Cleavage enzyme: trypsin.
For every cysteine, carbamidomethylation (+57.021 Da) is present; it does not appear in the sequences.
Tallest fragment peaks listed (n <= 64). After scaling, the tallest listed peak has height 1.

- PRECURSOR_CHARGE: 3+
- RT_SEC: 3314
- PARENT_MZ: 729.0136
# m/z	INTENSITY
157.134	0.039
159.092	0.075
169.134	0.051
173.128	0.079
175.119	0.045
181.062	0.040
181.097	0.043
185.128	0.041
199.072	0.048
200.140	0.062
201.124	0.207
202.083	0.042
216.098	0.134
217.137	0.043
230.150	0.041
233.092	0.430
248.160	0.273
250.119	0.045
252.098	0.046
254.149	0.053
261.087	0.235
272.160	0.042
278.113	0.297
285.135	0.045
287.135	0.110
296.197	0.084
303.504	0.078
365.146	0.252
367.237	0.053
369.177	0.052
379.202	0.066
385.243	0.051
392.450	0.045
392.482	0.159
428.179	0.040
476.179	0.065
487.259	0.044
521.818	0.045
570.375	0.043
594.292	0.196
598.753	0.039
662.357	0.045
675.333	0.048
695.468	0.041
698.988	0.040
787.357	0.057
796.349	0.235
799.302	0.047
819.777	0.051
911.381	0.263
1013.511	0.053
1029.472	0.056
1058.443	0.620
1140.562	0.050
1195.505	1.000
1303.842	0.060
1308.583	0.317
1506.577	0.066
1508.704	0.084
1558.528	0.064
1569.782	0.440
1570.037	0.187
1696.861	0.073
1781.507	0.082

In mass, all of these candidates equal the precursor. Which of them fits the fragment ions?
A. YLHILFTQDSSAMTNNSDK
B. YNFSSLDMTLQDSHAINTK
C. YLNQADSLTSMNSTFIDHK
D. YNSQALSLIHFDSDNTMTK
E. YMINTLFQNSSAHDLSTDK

The answer is D, YNSQALSLIHFDSDNTMTK. In terms of matched b and y ions, the counts are 0 for A, 3 for B, 0 for C, 11 for D and 0 for E.

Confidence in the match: 0.99
Peak annotations: y10 = 1195.505, y9 = 1058.443, y11 = 1308.583, b2 = 278.113, y2 = 248.160, y8 = 911.381, b3 = 365.146, b2-NH3 = 261.087, y7 = 796.349, internal-LS = 201.124, y5 = 594.292, internal-SQ = 216.098, internal-SQA = 287.135, y13 = 1508.704, internal-LS-CO = 173.128, y3 = 379.202, b4-NH3 = 476.179, internal-ALS-H2O = 254.149, internal-ALSL = 385.243, internal-HF = 285.135, a2 = 250.119, y3-H2O 2+ = 181.097, internal-NS = 202.083, internal-ALS = 272.160, y2-H2O = 230.150, internal-AL = 185.128, internal-AL-CO = 157.134